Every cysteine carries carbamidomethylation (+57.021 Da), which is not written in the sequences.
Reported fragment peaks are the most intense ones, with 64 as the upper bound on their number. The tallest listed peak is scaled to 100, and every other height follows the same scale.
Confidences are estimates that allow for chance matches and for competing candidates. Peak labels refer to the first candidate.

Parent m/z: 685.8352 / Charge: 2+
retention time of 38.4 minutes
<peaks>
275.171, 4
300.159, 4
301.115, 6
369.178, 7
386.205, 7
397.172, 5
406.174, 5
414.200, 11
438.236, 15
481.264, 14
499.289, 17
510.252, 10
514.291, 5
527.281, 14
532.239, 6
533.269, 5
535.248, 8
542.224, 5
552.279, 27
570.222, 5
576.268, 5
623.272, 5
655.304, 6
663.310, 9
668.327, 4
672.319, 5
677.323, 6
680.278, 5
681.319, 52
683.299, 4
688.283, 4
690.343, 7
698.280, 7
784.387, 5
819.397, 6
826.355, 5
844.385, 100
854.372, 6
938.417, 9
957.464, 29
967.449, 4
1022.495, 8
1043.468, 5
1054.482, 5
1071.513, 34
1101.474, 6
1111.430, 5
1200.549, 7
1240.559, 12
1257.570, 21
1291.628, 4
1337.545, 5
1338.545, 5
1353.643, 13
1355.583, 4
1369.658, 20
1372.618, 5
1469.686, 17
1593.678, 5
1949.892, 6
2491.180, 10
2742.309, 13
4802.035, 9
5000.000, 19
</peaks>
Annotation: y2 (275.171) | b3 (300.159) | internal GEN (301.115) | a4 (386.205) | b4-NH3 (397.172) | internal NYQ (406.174) | b4 (414.200) | y3 (438.236) | a5 (499.289) | b5-NH3 (510.252) | b5 (527.281) | y4-NH3 (535.248) | y4 (552.279) | internal YENY (570.222) | y5-H2O (663.310) | precursor-NH3²⁺ (677.323) | y5 (681.319) | b6 (690.343) | b7 (819.397) | y6 (844.385) | y7 (957.464) | y8-NH3 (1054.482) | y8 (1071.513) | y9 (1200.549) | y10-NH3 (1240.559) | y10 (1257.570)
Sequence: LGENLYENYQK
P(correct): 0.99
Modified residues: none | Molecular formula: C61H91N15O21 | Error: +3.2 ppm | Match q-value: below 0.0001 | Observed mass: 1369.656 Da | Residues whose order the peaks leave open: Q10-K11

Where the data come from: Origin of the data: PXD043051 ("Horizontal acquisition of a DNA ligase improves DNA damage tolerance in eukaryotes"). The biological material was derived from Adineta vaga. Experimental condition: material: whole animal soluble protein extract. Proteins were digested with trypsin. These spectra were measured on timsTOF Pro.